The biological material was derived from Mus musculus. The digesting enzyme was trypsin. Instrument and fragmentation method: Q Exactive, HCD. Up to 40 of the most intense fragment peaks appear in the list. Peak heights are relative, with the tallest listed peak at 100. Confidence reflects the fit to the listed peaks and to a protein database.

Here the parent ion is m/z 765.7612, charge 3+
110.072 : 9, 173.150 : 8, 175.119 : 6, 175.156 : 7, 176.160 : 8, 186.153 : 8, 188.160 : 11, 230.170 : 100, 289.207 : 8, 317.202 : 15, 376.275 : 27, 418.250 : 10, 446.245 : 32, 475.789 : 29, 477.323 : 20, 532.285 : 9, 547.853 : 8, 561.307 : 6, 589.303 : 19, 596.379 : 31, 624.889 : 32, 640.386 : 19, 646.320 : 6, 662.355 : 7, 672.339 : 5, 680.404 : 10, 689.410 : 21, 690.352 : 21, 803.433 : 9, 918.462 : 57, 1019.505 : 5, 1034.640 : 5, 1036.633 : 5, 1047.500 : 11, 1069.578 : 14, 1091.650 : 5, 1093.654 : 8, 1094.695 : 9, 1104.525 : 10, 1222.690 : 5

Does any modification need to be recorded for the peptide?
Yes, it has a TMT 6/10/11-plex tag on the N-terminus, methylation on E3, a TMT 6/10/11-plex tag on K11 and a TMT 6/10/11-plex tag on K14.

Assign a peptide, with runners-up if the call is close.
[+229.1629]-SEE[+14.0157]TLDEGPPK[+229.1629]YTK[+229.1629] (0.85)

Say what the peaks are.
376.275 y1 | 477.323 y2 | 640.386 y3 | 1094.695 y5 | 547.853 y5 2+ | 596.379 y6 2+ | 624.889 y7 2+ | 689.410 y8 2+ | 317.202 b1 | 446.245 b2 | 589.303 b3 | 690.352 b4 | 803.433 b5 | 918.462 b6 | 1047.500 b7 | 1104.525 b8 | 680.404 y8-H2O 2+ | 672.339 b4-H2O | 289.207 a1 | 418.250 a2 | 561.307 a3 | 662.355 a4 | 1019.505 a7 | 230.170 whole tag

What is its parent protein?
Peptidyl-prolyl cis-trans isomerase FKBP3 (Fkbp3, Q62446), residues 100 to 113.

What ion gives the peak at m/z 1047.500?
m/z 1047.500 is labelled b7, which refers to the first 7 residues (SEETLDE), charge 1+.

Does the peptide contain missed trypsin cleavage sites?
The sequence shows 1: after K11.

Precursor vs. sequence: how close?
Expected m/z 765.7611; deviation +0.1 ppm.